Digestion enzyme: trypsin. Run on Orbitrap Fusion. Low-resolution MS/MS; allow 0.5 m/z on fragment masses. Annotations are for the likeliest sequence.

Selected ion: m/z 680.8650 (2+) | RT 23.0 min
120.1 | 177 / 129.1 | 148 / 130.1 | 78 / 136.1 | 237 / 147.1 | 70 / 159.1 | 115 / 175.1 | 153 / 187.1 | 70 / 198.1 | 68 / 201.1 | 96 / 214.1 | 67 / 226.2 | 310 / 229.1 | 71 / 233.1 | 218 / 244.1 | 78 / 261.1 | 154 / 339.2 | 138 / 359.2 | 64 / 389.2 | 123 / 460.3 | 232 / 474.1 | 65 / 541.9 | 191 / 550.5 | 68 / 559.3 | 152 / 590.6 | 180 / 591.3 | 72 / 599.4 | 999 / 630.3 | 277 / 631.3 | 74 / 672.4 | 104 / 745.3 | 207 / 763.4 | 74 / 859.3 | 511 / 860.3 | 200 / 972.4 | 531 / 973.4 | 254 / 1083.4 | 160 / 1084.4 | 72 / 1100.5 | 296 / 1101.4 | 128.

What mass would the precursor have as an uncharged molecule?
Neutral mass = 2 × (m/z − 1.00728) = 1359.715 Da.

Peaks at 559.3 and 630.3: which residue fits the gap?
The step is 71.0; alanine (A) has residue mass 71.0 and matches it.

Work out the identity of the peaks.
{"y1 +R": 175.1, "y3 +LA": 359.2, "y4 +T": 460.3, "y5 +V": 559.3, "y6 +A": 630.3, "y7 +D": 745.3, "y8 +N": 859.3, "y9 +L": 972.4, "y10 +Q": 1100.5, "y11++ +P": 599.4, "b2 +YP": 261.1, "b3 +Q": 389.2, "y2-NH3": 229.1, "y10-NH3": 1083.4, "y10-H2O++": 541.9, "b2-NH3": 244.1, "a2": 233.1, "a4": 474.1, "y6 isotope": 631.3, "y8 isotope": 860.3, "y9 isotope": 973.4, "y10-NH3 isotope": 1084.4, "y10 isotope": 1101.4}

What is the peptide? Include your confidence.
YPQLNDAVTLAR
Certainty: 0.99
Next best: -